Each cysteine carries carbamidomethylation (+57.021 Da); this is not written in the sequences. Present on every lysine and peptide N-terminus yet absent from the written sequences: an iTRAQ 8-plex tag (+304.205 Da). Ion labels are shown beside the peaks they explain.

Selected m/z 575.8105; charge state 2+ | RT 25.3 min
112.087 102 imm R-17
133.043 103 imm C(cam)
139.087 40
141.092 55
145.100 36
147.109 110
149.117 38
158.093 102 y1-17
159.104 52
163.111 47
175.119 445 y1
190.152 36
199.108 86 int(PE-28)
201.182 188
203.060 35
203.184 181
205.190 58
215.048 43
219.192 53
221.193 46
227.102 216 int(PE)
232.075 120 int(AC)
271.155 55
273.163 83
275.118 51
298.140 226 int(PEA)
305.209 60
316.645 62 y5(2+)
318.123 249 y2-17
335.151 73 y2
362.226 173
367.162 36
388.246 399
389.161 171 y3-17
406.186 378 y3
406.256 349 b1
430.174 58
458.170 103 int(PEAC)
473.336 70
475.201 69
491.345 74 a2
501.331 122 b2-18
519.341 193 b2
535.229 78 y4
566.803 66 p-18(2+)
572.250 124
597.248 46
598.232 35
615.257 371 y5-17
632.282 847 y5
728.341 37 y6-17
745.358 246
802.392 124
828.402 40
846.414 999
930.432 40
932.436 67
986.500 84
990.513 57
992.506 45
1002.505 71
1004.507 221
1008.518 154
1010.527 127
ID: TIPEACR
ID confidence: confident
Lower-ranked matches: nothing close
Modified residues: only the fixed ones; Elemental formula: C41[13C]7H83N14[15N]O15S; Theoretical neutral mass: 1149.6119 Da; Error: -4.7 ppm; Intensity explained: 50%; Bonds covered: 6 of 6; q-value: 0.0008; From protein: Fibulin-5 (FBLN5, A0A8C2PBW8); Residues: 61-67; Protein's organism: Capra hircus; Precursor neutral mass: 1149.606 Da

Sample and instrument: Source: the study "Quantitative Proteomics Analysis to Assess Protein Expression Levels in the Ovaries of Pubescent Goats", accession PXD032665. The sample comes from Capra hircus. Proteins were subjected to digestion with trypsin. The spectra were recorded on Q Exactive HF.